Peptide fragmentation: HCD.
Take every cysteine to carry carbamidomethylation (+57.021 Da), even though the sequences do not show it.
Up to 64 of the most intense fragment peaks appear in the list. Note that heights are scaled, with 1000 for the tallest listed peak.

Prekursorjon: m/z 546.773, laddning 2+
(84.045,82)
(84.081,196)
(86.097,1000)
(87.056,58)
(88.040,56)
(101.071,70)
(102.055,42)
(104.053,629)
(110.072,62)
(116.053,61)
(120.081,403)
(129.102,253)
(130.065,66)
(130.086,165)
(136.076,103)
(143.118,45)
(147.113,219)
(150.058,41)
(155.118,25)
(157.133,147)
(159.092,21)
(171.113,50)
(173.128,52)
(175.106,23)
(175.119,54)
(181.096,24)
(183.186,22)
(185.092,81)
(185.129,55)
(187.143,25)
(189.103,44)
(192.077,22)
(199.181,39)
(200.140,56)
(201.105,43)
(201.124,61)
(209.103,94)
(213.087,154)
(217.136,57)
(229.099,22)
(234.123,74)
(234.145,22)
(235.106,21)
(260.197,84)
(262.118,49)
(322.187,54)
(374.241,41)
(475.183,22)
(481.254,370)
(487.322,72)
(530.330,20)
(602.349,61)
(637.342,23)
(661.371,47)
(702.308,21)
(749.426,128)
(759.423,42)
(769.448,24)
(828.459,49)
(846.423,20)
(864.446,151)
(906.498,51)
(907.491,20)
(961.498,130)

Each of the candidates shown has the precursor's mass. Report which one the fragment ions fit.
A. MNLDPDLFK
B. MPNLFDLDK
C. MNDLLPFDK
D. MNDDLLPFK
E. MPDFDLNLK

E: MPDFDLNLK. The b and y ion matches total 3 for A, 5 for B, 3 for C, 4 for D and 10 for E.

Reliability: 99%
Interpreted peaks: imm. L/I at 86.097; imm. M at 104.053; imm. F at 120.081; y8++ at 481.254; y1-H2O at 129.102; y1 at 147.113; imm. K-NH3 at 84.081; y1-NH3 at 130.086; int PD at 213.087; y7 at 864.446; y8 at 961.498; y6 at 749.426; y2 at 260.197; int PD-CO at 185.092; y4 at 487.322; y5 at 602.349; imm. N at 87.056; imm. D at 88.040; a2 at 201.105; y3 at 374.241; b2 at 229.099; int PDFD at 475.183; int PDFDLN at 702.308; y7-H2O at 846.423